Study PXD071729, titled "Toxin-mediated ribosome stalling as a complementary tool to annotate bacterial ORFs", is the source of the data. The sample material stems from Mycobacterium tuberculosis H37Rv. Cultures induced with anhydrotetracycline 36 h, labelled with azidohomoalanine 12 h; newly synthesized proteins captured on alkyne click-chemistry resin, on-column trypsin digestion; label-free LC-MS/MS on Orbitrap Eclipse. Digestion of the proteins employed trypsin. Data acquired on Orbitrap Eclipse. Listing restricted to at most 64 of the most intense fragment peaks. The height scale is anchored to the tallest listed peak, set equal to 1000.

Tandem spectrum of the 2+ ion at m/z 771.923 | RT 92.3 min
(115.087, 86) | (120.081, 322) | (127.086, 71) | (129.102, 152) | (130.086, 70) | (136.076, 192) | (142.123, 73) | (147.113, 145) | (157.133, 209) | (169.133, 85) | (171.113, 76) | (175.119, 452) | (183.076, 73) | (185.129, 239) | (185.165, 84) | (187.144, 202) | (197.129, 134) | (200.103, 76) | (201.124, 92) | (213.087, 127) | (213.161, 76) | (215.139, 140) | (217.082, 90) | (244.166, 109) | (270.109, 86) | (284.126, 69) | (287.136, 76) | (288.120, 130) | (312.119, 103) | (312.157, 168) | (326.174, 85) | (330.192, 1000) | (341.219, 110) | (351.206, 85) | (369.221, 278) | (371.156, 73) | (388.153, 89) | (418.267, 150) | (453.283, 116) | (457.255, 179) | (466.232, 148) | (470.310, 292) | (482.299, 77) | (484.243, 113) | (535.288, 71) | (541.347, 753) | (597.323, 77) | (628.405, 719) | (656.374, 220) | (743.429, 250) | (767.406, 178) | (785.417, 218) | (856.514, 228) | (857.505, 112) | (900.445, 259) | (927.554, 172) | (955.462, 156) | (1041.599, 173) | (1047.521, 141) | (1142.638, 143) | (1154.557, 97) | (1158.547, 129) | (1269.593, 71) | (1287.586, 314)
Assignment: ITDATNAIDPLSAIK
Reliability: high
Formula: C67H115N17O24
Calculated mass: 1541.8301 Da
Bond coverage: 9 of 14
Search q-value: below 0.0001
From protein: OXPP cycle protein OpcA (opcA, O06813)
Taxon: Mycobacterium tuberculosis
Precursor neutral mass: 1541.831 Da
Stretches of unproven order: I1-T2, D3-A4, P10-L11, S12-I14
Explained peaks:
mz,ion
628.405,y6
743.429,y7
856.514,y8
187.144,a2
1041.599,y10
927.554,y9
312.157,b3-H2O
129.102,y1-H2O
418.267,y4
147.113,y1
1142.638,y11
215.139,b2
197.129,b2-H2O
288.120,int. TDA
484.243,b5-H2O
270.109,int. TDA-H2O
326.174,int. IDP
482.299,int. PLSAI
287.136,int. ATN
130.086,y1-NH3